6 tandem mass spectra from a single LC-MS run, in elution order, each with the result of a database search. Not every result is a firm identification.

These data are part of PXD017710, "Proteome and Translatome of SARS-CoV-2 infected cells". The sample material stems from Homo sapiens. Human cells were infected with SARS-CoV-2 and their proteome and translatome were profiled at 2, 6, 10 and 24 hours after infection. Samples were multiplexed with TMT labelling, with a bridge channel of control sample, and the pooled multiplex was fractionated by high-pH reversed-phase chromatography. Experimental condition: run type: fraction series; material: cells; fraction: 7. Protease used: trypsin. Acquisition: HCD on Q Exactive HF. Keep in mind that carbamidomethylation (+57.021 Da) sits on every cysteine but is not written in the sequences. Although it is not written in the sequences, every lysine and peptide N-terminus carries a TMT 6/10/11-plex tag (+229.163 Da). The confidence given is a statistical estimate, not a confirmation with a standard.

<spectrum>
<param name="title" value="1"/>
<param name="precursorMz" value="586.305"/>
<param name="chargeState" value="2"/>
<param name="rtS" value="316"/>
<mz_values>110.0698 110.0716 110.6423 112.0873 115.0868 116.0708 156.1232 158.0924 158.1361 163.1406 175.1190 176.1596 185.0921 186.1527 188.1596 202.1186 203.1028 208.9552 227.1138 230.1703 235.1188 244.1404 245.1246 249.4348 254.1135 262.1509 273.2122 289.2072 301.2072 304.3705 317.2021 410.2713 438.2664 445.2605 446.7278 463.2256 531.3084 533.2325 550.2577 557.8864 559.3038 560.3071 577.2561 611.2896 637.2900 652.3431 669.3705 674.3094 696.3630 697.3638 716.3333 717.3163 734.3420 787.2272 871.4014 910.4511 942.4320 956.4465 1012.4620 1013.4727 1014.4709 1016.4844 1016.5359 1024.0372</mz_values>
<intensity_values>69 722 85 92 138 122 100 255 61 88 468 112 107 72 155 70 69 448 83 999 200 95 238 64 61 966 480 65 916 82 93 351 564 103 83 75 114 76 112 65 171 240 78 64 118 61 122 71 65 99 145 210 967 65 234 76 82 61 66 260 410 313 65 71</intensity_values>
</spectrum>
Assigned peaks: 175.12 y1 +R | 262.15 y2 +S | 463.23 y5 +GGS | 550.26 y6 +S | 637.29 y7 +S | 734.34 y8 +P | 871.40 y9 +H | 301.21 b1 +A | 438.27 b2 +H | 910.45 b8 | 158.09 y1-NH3 | 244.14 y2-H2O | 245.12 y2-NH3 | 533.23 y6-NH3 | 716.33 y8-H2O | 717.32 y8-NH3 | 446.73 b8-H2O++ | 273.21 a1 | 410.27 a2 | 185.09 int PS | 235.12 int HP | 110.07 immonium H | 112.09 immonium R-NH3 | 230.17 intact tag
Sequences that fit: {"AHPSSGGSSR": "secure, 99%"}
Calculated monoisotopic mass: 1170.5944 Da
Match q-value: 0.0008
Source protein: Phosphopentomutase (PGM2, Q96G03)

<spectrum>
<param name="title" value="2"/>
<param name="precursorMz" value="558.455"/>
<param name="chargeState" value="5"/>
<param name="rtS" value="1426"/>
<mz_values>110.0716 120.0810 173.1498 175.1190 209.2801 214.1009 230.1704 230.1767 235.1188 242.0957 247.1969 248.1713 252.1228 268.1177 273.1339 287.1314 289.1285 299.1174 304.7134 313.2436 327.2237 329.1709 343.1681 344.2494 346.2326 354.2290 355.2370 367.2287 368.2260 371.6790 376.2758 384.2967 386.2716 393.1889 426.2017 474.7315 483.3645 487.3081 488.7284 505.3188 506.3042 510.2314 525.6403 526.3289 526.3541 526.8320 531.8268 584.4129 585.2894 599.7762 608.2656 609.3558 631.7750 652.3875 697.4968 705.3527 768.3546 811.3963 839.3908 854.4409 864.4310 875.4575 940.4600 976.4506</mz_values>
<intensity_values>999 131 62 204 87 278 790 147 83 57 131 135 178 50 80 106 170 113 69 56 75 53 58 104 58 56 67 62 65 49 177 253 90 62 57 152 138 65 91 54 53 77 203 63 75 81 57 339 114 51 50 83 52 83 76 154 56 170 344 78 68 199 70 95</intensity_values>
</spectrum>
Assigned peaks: 175.12 y1 +R | 940.46 y8 | 343.17 b5++ | 371.68 b6++ +G | 510.23 b9++ +YGG | 631.78 b12++ +AGD | 110.07 immonium H | 120.08 immonium F | 230.17 intact tag
Sequences that fit: {"GM[+15.9949]GGHGYGGAGDASSGFHGGHFVHMR": "uncertain, 60%"}

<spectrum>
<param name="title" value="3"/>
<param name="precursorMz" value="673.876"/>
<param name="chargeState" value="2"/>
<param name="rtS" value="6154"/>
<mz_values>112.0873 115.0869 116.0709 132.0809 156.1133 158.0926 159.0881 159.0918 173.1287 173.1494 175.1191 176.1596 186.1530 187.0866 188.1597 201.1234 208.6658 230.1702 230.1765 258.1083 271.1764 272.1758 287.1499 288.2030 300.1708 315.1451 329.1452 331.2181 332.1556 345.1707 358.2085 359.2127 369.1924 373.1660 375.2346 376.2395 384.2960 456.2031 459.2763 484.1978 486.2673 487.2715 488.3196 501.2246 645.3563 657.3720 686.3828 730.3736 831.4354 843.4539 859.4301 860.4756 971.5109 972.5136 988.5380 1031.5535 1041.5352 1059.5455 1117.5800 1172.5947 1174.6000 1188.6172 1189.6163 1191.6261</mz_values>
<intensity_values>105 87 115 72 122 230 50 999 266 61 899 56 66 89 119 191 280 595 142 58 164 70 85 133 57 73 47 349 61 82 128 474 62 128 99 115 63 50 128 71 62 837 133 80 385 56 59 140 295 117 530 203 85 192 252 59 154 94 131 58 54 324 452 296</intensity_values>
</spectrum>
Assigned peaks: 175.12 y1 +R | 288.20 y2 +L | 375.23 y3 +S | 488.32 y4 +L | 860.48 y6 +WW | 988.54 y7 +Q | 359.21 b1 +E | 487.27 b2 +Q | 859.43 b4 +WW | 972.51 b5 +L | 1059.55 b6 +S | 158.09 y1-NH3 | 271.18 y2-NH3 | 358.21 y3-NH3 | 657.37 y5-NH3 | 843.45 y6-NH3 | 971.51 y7-NH3 | 1041.54 b6-H2O | 331.22 a1 | 459.28 a2 | 645.36 a3 | 831.44 a4 | 1031.55 a6 | 173.13 int LS-CO | 201.12 int LS | 272.18 int WL-CO | 287.15 int QW-CO | 300.17 int WL | 315.15 int QW | 345.17 int WW-CO | 373.17 int WW | 501.22 int QWW | 112.09 immonium R-NH3 | 159.09 immonium W | 230.17 intact tag
Sequences that fit: {"EQWWLSLR": "secure, 99%"}
Calculated monoisotopic mass: 1345.7346 Da
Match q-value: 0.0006
Source protein: ATP-dependent 6-phosphofructokinase, liver type (PFKL, P17858)

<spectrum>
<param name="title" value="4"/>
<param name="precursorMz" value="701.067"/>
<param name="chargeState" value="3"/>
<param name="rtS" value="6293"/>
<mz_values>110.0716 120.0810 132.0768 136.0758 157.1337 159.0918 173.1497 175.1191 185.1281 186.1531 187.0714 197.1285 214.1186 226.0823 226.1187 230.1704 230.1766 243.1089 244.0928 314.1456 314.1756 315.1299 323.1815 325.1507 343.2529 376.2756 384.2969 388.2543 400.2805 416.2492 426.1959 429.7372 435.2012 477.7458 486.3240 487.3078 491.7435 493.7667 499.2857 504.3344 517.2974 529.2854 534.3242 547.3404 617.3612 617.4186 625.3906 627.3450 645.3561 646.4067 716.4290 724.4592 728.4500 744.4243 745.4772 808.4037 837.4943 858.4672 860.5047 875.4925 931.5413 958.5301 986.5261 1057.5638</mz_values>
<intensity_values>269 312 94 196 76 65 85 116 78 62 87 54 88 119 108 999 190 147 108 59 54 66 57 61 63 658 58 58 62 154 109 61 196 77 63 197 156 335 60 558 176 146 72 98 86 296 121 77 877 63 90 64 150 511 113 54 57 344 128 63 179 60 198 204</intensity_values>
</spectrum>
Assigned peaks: 376.28 y1 +K | 504.33 y2 +Q | 617.42 y3 +L | 745.48 y4 +Q | 860.50 y5 +D | 931.54 y6 +A | 416.25 b1 +W | 517.30 b2 +T | 645.36 b3 +Q | 744.42 b4 +V | 858.47 b5 +N | 986.53 b6 +Q | 1057.56 b7 +A | 486.32 y2-H2O | 487.31 y2-NH3 | 728.45 y4-NH3 | 499.29 b2-H2O | 627.35 b3-H2O | 388.25 a1 | 617.36 a3 | 716.43 a4 | 958.53 a6 | 157.13 int AI-CO | 185.13 int AI | 187.07 int AD | 214.12 int VN | 243.11 int NQ | 244.09 int DQ | 314.15 int NQA | 315.13 int ADQ | 159.09 immonium W | 230.17 intact tag
Sequences that fit: {"WTQVNQAIADQLQK": "secure, 99%"}
Calculated monoisotopic mass: 2100.1733 Da
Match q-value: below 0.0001
Source protein: Nesprin-2 (SYNE2, Q8WXH0)

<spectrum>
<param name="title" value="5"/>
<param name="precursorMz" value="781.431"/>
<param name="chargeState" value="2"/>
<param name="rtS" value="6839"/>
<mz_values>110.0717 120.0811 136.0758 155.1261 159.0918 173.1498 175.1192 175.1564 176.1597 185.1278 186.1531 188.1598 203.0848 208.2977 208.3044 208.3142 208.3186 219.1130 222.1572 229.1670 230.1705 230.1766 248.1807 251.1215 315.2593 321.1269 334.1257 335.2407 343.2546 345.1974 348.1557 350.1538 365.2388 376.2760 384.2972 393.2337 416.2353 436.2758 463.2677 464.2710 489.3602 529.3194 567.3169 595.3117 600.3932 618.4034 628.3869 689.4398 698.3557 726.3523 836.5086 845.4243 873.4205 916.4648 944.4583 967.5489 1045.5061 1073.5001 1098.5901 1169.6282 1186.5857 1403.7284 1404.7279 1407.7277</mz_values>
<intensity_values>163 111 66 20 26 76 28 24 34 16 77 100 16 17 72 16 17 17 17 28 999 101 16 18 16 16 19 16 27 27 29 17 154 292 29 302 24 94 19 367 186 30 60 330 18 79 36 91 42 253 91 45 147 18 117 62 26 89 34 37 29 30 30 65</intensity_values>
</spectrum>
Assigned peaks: 376.28 y1 +K | 489.36 y2 +L | 618.40 y3 +E | 689.44 y4 +A | 836.51 y5 +F | 967.55 y6 +M | 1098.59 y7 +M | 1169.63 y8 +A | 393.23 b1 +Y | 464.27 b2 +A | 595.31 b3 +M | 726.35 b4 +M | 873.42 b5 +F | 944.46 b6 +A | 1073.50 b7 +E | 1186.59 b8 +L | 600.39 y3-H2O | 365.24 a1 | 436.28 a2 | 567.32 a3 | 698.36 a4 | 845.42 a5 | 916.46 a6 | 1045.51 a7 | 203.08 int AM | 219.11 int FA | 334.13 int AMM | 348.16 int FAE | 350.15 int MFA | 120.08 immonium F | 136.08 immonium Y | 230.17 intact tag
Sequences that fit: {"YAMMFAELK": "secure, 99%"}
Calculated monoisotopic mass: 1560.8450 Da
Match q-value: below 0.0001
Source protein: E3 ubiquitin-protein ligase HUWE1 (HUWE1, Q7Z6Z7)

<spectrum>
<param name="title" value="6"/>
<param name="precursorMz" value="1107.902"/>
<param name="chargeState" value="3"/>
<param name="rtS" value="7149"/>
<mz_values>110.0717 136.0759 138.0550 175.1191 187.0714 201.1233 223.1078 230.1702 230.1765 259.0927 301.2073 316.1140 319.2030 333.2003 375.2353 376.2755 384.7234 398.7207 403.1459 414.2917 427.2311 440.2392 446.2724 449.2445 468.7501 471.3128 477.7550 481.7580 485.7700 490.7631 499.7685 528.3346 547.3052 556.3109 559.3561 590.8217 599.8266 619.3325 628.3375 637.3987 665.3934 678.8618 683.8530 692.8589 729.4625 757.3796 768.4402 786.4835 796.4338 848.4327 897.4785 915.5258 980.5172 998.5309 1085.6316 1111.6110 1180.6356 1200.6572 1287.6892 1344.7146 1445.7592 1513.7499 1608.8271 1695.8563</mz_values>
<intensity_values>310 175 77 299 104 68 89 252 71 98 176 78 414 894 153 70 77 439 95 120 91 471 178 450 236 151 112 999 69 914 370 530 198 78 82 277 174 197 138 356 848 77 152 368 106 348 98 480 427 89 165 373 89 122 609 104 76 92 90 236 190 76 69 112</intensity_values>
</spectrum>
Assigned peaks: 175.12 y1 +R | 375.24 y3 +SI | 446.27 y4 +A | 559.36 y5 +L | 729.46 y7 +GL | 786.48 y8 +G | 915.53 y9 +E | 1085.63 y11 +GI | 1200.66 y12 +D | 1287.69 y13 +S | 1344.71 y14 +G | 1445.76 y15 +T | 1608.83 y16 +Y | 1695.86 y17 +S | 848.43 y17++ | 301.21 b1 +A | 414.29 b2 +L | 471.31 b3 +G | 528.33 b4 +G | 665.39 b5 +H | 333.20 b5++ | 796.43 b6 +M | 398.72 b6++ | 897.48 b7 +T | 449.24 b7++ | 998.53 b8 +T | 499.77 b8++ | 1111.61 b9 +L | 556.31 b9++ | 599.83 b10++ +S | 628.34 b11++ +G | 692.86 b12++ +E | 1513.75 b13 +E | 757.38 b13++ | 440.24 b7-H2O++ | 980.52 b8-H2O | 490.76 b8-H2O++ | 547.31 b9-H2O++ | 1180.64 b10-H2O | 590.82 b10-H2O++ | 619.33 b11-H2O++ | 683.85 b12-H2O++ | 637.40 a5 | 768.44 a6 | 187.07 int GE | 201.12 int LS | 259.09 int EE | 316.11 int GEE | 403.15 int SGEE | 110.07 immonium H | 136.08 immonium Y | 230.17 intact tag
Sequences that fit: {"ALGGHMTTLSGEEISYTGSDGIEGGLLASIR": "secure, 99%"}
Calculated monoisotopic mass: 3320.6761 Da
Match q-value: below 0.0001
Source protein: Golgi-resident adenosine 3',5'-bisphosphate 3'-phosphatase (BPNT2, Q9NX62)